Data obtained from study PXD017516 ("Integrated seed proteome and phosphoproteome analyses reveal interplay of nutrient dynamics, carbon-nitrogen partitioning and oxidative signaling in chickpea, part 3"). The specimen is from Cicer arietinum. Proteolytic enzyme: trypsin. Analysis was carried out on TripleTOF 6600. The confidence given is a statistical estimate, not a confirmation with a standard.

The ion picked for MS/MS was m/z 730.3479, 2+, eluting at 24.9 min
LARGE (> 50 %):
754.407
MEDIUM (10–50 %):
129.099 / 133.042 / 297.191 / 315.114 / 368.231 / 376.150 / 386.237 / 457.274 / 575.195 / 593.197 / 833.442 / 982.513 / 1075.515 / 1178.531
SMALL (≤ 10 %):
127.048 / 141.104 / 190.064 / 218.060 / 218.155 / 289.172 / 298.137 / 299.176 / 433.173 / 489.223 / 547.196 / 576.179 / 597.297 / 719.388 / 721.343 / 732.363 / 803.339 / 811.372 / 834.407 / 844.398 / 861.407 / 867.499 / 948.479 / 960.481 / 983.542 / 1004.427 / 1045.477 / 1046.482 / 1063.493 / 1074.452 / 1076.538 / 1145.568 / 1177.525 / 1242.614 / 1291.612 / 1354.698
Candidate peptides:
#1 C(cam)GPYDIPEAAPAKA (confidence 0.99)
Mods: carbamidomethylation on C1 | Formula: C64H98N16O21S | Theoretical neutral mass: 1458.6813 Da | Precursor error: -0.0 ppm | Bonds covered: 8 of 13 | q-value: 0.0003 | Stretches of unproven order: C1-G2, E8-A9, P11-A14
Ion assignments: [(754.41, "y_8"), (376.15, "internal PYD"), (982.51, "y_10"), (386.24, "y_4"), (315.11, "b_3"), (457.27, "y_5"), (297.19, "internal PAK"), (133.04, "a_1"), (575.20, "b_5-H2O"), (593.20, "b_5"), (218.06, "b_2"), (298.14, "internal PEA"), (867.50, "y_9"), (190.06, "a_2"), (1145.57, "y_11"), (721.34, "precursor-H2O^2+"), (803.34, "b_7"), (1074.45, "b_10"), (1242.61, "y_12")]